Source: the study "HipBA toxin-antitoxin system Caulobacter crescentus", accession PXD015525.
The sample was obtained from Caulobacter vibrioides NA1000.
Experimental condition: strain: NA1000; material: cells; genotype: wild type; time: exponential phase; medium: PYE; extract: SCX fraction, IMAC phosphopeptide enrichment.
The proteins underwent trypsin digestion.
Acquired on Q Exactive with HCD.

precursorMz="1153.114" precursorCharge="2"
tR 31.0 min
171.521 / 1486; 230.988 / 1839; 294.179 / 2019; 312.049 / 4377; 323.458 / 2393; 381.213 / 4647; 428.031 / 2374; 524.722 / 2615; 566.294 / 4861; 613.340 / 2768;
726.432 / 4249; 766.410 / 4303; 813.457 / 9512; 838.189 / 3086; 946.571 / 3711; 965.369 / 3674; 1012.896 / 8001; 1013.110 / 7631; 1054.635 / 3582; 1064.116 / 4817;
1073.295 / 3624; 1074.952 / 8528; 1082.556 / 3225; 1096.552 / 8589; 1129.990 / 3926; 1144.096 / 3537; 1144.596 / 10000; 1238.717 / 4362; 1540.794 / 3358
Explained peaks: [(294.18, "y2+"), (381.21, "y3+"), (566.29, "y5+"), (766.41, "y7+"), (613.34, "b5+"), (726.43, "b6+"), (813.46, "b7+"), (1144.10, "prec-H2O++"), (1144.60, "prec-NH3++")]
ID: [+27.9949]-RFLPALSPATLQSESLGQSFK (30%); none of these (70%)